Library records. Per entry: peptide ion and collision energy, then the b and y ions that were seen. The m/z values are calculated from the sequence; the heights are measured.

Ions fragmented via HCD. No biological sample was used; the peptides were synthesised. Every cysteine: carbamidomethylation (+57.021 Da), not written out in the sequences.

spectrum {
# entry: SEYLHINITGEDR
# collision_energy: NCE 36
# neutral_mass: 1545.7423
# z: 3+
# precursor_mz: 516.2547
MZ        I [%]     Annotation
804.385   100       y7
577.258   92        y5
476.210   83        y4
917.469   72        y8
527.767   57        y9²⁺
217.082   53        b2
175.119   51        y1
290.146   44        y2
690.342   25        y6
857.415   20        b7
630.288   19        b5
1054.528  17        y9
743.372   14        b6
380.145   10        b3
419.188   9         y3
665.841   7         y11²⁺
584.309   6         y10²⁺
970.499   3         b8
289.132   2         y5²⁺
493.229   2         b4
429.211   2         b7²⁺
730.362   2         y12²⁺
1167.612  2         y10
}

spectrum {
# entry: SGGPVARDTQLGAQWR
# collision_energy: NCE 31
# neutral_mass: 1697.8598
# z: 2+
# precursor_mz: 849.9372
MZ        I [%]     Annotation
841.416   100       b9
959.506   57        y8
175.119   54        y1
740.369   44        b8
617.315   30        y5
1338.676  30        b14
1074.533  29        y9
1210.617  25        b13
1082.559  19        b11
730.399   17        y6
969.475   14        b10
361.198   13        y2
1524.755  11        b15
858.458   11        y7
398.203   11        b5
489.257   10        y3
625.342   10        b7
299.135   9         b4
560.294   8         y4
777.910   8         y14²⁺
651.339   7         y11²⁺
762.881   7         b15²⁺
469.241   6         b6
202.082   5         b3
806.421   4         y15²⁺
485.241   4         b10²⁺
605.812   4         b13²⁺
749.400   4         y13²⁺
615.821   4         y10²⁺
669.842   4         b14²⁺
}

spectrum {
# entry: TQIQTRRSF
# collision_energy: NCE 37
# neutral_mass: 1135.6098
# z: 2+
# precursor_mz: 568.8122
MZ        I [%]     Annotation
230.114   100       b2
442.757   14        b7²⁺
486.273   13        b8²⁺
343.198   12        b3
518.288   9         y8²⁺
409.219   8         y3
454.259   8         y7²⁺
907.511   8         y7
666.368   7         y5
}

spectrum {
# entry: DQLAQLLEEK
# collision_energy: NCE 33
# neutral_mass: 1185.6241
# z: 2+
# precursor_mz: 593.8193
MZ        I [%]     Annotation
244.093   100       b2
830.462   50        y7
147.113   37        y1
943.546   28        y8
357.177   22        b3
631.366   18        y5
759.425   18        y6
518.282   15        y4
405.198   14        y3
276.155   13        y2
428.214   5         b4
472.277   2         y8²⁺
1040.526  1         b9
}

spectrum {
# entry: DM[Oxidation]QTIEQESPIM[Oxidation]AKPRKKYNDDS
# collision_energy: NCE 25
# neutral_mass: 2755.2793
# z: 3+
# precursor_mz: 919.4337
MZ        I [%]     Annotation
1076.521  100       y18²⁺
1133.063  45        y19²⁺
492.176   45        b4
263.070   44        b2
883.449   42        y15²⁺
947.970   34        y16²⁺
1011.999  34        y17²⁺
1183.586  33        y20²⁺
391.128   31        b3
839.933   23        y14²⁺
605.260   16        b5
1247.616  10        y21²⁺
734.303   9         b6
1122.554  9         y9
561.781   6         y9²⁺
741.305   4         y6
625.828   4         y10²⁺
661.347   4         y11²⁺
791.406   3         y13²⁺
}

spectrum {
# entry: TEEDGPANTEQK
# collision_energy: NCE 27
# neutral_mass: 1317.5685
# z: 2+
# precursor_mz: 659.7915
MZ        I [%]     Annotation
231.098   100       b2
1088.485  63        y10
959.443   37        y9
844.416   33        y8
787.394   28        y7
475.167   20        b4
619.305   19        y5
505.262   15        y4
275.171   12        y2
544.746   12        y10²⁺
360.140   11        b3
147.113   11        y1
}

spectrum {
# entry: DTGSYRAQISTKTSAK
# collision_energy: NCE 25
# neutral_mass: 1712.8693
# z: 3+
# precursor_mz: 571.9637
MZ        I [%]     Annotation
749.405   100       y14²⁺
217.082   29        b2
720.894   13        y13²⁺
677.378   13        y12²⁺
722.404   11        y7
361.706   6         y7²⁺
440.201   5         b8²⁺
879.396   5         b8
147.113   5         y1
635.372   4         y6
406.230   4         y4
595.846   4         y11²⁺
418.248   4         y8²⁺
318.190   4         y6²⁺
835.488   3         y8
361.135   3         b4
540.259   2         b10²⁺
992.480   2         b9
496.743   2         b9²⁺
784.389   2         b15²⁺
799.928   1         y15²⁺
274.103   1         b3
751.337   1         b7
305.182   1         y3
218.150   1         y2
482.277   1         y9²⁺
1079.512  1         b10
1180.559  1         b11
705.355   1         b13²⁺
376.172   1         b7²⁺
680.300   1         b6
1034.584  1         y10
517.796   1         y10²⁺
340.654   1         b6²⁺
}

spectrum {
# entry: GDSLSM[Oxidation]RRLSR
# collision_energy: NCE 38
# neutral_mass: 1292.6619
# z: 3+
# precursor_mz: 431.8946
MZ        I [%]     Annotation
173.056   100       b2
175.119   71        y1
260.088   63        b3
375.235   46        y3
266.172   34        y4²⁺
262.151   24        y2
344.222   23        y5²⁺
531.336   6         y4
373.172   4         b4
461.256   3         y7²⁺
561.314   3         y9²⁺
517.798   2         y8²⁺
560.282   2         b10²⁺
}

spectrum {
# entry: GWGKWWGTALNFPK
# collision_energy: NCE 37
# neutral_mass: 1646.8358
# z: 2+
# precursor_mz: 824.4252
MZ        I [%]     Annotation
244.166   100       y2
847.467   35        y8
1033.547  32        y9
615.304   31        b5
391.234   27        y3
244.108   27        b2
505.277   21        y4
147.113   21        y1
1219.626  14        y10
618.361   11        y5
301.130   8         b3
429.224   8         b4
689.398   6         y6
801.383   5         b6
1030.489  5         b9
858.405   3         b7
}

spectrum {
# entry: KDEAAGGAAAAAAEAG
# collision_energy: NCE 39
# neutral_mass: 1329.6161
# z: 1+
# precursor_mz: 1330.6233
MZ        I [%]     Annotation
244.129   100       b2
771.363   98        b9
700.326   92        b8
444.209   87        b4
515.246   79        b5
842.400   75        b10
629.289   53        b7
373.172   38        b3
913.437   29        b11
}

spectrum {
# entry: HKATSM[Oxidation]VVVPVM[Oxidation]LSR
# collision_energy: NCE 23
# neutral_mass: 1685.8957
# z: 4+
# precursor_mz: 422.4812
MZ        I [%]     Annotation
485.263   100       b9²⁺
522.270   49        y4
435.729   45        b8²⁺
375.235   31        y3
583.324   13        b11²⁺
533.789   13        b10²⁺
386.195   11        b7²⁺
359.699   10        y6²⁺
262.151   7         y2
261.639   5         y4²⁺
356.195   4         b10³⁺
175.119   4         y1
621.339   4         y5
870.450   3         b8
718.392   3         y6
438.230   3         b12³⁺
969.519   2         b9
771.382   1         b7
336.660   1         b6²⁺
656.841   1         b12²⁺
290.822   1         b8³⁺
188.121   1         y3²⁺
323.844   1         b9³⁺
409.234   1         y7²⁺
672.313   1         b6
389.218   1         b11³⁺
311.173   1         y5²⁺
}

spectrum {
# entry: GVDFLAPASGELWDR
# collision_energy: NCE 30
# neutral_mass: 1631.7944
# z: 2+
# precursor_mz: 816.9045
MZ        I [%]     Annotation
1030.495  100       y9
1101.532  38        y10
272.124   21        b3
175.119   11        y1
1214.616  11        y11
603.314   8         b6
515.751   7         y9²⁺
419.193   7         b4
532.277   5         b5
862.405   5         y7
157.097   5         b2
933.442   5         y8
775.373   5         y6
589.309   4         y4
551.270   3         y10²⁺
1476.712  2         y13
290.146   2         y2
1361.685  1         y12
718.352   1         y5
}